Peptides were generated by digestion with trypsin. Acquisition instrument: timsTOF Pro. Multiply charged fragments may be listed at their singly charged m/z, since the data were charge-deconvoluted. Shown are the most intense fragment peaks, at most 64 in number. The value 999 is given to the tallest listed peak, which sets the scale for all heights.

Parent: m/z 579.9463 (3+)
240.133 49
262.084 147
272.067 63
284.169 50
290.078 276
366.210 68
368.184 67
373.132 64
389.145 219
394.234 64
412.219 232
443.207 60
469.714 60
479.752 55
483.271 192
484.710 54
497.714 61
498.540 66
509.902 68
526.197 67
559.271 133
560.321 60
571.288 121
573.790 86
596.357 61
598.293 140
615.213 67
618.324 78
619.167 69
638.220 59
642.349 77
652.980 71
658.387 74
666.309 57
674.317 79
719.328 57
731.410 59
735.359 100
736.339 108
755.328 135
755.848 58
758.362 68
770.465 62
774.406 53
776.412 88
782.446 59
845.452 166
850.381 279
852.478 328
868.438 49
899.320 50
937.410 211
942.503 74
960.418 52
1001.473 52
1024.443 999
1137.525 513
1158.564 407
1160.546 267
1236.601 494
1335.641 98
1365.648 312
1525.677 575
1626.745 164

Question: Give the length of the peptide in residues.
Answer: Length: 16 residues.

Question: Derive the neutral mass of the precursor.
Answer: 1736.817 Da, found by subtracting 1.00728 from the m/z and multiplying the difference by 3.

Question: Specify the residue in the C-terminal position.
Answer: It is arginine (R).

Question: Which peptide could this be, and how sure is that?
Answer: IVC[Carbamidomethyl]EVLSSDHDGGPPR
How sure: near certain, 99%

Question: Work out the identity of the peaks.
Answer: 368.18 (y(7)²⁺), 483.27 (y(5)), 598.29 (y(6)), 674.32 (y(13)-H2O²⁺), 735.36 (y(7)), 850.38 (y(8)), 937.41 (y(9)), 1024.44 (y(10)), 1137.53 (y(11)), 1236.60 (y(12)), 1365.65 (y(13)), 1525.68 (y(14))

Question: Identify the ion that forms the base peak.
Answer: The ion at m/z 1024.443 is y(10), corresponding to the last 10 residues (SSDHDGGPPR), charge 1+.

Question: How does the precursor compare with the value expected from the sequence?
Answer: Taking 579.9457 as the calculated m/z, the error equals +1.1 ppm.